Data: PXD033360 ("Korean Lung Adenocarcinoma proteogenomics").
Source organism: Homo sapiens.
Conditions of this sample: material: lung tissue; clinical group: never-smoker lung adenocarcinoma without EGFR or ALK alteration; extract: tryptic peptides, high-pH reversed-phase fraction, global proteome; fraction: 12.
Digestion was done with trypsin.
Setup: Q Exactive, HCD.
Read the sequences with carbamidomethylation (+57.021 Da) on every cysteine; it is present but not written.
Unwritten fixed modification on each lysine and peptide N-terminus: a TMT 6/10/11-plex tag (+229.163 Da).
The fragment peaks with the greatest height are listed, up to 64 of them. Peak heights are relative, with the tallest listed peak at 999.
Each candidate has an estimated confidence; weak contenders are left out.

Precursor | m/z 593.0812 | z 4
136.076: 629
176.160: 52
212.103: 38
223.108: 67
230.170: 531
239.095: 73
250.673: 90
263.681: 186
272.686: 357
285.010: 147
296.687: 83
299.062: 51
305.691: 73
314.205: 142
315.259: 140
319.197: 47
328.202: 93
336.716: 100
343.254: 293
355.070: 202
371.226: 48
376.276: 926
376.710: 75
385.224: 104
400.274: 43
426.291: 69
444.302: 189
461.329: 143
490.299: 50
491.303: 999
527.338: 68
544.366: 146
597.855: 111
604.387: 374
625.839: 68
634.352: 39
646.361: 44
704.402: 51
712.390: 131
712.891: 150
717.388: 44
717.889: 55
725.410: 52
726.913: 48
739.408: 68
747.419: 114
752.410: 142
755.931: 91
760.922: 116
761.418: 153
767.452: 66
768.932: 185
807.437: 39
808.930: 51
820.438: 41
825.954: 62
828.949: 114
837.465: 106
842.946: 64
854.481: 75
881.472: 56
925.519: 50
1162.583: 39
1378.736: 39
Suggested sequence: LTM[+15.9949]QNLNDRLASYLDK, probability 55% or ITM[+15.9949]QNLNDRLASYLDK, probability 35%
These differ only by I and L, which have the same mass.
Precursor neutral mass: 2368.296 Da
Explained peaks under the best match:
  136.076 Imm-Y
  230.170 tag ion
  315.259 a1+
  343.254 b1+
  376.276 y1+
  426.291 b2-H2O+
  444.302 b2+
  491.303 y2+
  527.338 b3-CH4SO+
  597.855 y8++
  604.387 y3+
  646.361 y9-H2O++
  712.390 y10++
  712.891 y10++ iso1
  767.452 y4+
  768.932 y11++
  825.954 y12++
  854.481 y5+
  881.472 y13-NH3++
  925.519 y6+